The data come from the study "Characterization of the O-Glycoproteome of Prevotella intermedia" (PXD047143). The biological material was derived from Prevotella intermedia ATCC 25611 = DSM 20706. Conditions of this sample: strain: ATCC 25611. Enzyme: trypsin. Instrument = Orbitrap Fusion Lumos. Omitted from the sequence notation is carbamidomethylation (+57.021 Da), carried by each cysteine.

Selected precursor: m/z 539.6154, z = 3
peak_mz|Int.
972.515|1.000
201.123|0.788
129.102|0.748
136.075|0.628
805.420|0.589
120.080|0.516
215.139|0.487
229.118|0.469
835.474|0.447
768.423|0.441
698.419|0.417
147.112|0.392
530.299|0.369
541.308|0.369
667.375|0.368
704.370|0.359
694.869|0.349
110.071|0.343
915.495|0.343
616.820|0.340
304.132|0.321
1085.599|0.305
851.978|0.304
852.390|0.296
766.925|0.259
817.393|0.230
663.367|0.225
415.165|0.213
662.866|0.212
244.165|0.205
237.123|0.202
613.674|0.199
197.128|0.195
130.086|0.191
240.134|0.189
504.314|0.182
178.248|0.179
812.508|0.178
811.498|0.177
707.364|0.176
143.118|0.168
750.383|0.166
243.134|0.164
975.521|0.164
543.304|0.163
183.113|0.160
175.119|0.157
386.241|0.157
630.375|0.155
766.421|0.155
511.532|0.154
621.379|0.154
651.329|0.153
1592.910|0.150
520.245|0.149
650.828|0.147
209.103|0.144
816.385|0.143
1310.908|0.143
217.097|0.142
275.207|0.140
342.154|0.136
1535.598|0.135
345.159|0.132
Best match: VEGVM[+15.9949]LGFTYTQKK
Confidence: confident
Modifications: oxidation on M5
Monoisotopic mass: 1615.8280 Da
Error: -2.2 ppm
Matched intensity: 47%
Cleavages seen: 10 of 13
Order not shown by the fragments: V1-E2, G3-V4, T11-Q12
Matched peaks:
ion	m/z
imm(F)	120.080
y1-H2O	129.102
y1-NH3	130.086
imm(Y)	136.075
y1	147.112
a2	201.123
b2	229.118
y2	275.207
int. GVM[+15.9949]	304.132
y3-NH3	386.241
y4	504.314
y9++	543.304
y10++	616.820
y12-CH4SO++	662.866
y12-CH4SO++ iso1	663.367
y5	667.375
y12++	694.869
y13-H2O++	750.383
y6	768.423
y7	915.495
y8	972.515
y9	1085.599
Further peaks fit a co-eluting peptide: KNAITLGLTYSLGHK, charge 3, m/z 539.31; its peaks: y5 541.308, b7 698.419, y6 704.370, y7 805.420, b8 811.498, y9 975.521